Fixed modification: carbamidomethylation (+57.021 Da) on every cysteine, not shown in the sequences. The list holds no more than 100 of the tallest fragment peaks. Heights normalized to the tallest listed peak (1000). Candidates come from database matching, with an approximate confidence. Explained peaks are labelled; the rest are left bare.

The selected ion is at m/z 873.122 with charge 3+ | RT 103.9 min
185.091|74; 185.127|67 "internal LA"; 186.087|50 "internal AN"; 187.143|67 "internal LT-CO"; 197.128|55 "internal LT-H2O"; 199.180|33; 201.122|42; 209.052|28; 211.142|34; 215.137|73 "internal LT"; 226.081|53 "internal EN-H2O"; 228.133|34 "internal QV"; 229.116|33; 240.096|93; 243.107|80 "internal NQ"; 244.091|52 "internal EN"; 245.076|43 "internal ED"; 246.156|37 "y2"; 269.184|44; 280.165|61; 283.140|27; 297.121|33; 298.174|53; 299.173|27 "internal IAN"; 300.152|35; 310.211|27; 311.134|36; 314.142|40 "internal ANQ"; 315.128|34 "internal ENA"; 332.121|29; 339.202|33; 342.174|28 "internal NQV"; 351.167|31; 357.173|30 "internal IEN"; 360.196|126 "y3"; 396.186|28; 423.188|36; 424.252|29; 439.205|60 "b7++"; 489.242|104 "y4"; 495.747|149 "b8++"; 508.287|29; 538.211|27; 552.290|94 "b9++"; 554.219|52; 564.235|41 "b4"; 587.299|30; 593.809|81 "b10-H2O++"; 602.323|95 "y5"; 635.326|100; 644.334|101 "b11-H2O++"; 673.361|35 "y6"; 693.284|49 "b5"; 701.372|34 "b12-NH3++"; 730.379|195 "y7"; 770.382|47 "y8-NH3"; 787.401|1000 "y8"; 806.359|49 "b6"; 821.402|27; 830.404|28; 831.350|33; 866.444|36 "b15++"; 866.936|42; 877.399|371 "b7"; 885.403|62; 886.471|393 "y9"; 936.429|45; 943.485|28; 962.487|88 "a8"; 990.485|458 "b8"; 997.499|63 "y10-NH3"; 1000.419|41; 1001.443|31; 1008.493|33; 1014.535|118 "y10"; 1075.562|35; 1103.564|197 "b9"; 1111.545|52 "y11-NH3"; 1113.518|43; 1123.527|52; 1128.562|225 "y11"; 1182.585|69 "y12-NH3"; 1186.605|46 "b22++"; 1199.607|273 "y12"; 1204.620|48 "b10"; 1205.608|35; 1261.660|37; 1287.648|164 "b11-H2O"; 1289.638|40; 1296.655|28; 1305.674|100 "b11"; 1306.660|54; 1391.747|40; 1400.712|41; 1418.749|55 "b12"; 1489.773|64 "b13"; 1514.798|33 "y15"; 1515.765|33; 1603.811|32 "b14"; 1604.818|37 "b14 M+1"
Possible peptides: {"YREDELALLTTIANQVGGAIENAR": 0.99}
Modifications: none
Monoisotopic mass: 2616.3507 Da
Share of listed intensity explained: 76%
Taxon: Nitrospira moscoviensis

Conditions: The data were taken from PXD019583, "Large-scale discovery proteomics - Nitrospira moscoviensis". Source species: Nitrospira moscoviensis. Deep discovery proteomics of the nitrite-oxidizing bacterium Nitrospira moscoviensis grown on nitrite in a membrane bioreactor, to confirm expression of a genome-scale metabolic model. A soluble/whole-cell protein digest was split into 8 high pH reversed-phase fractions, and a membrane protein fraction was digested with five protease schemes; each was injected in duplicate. Conditions of this sample: run type: fraction series; strain: M-1; genome: NZ_CP011801.1; material: cells; medium: NOB mineral salts medium with nitrite; setting: membrane bioreactor, steady state; extract: soluble protein fraction, high pH reversed-phase fractionated; fraction: high pH fraction 6. Digestion protease: trypsin. The data come from Q Exactive.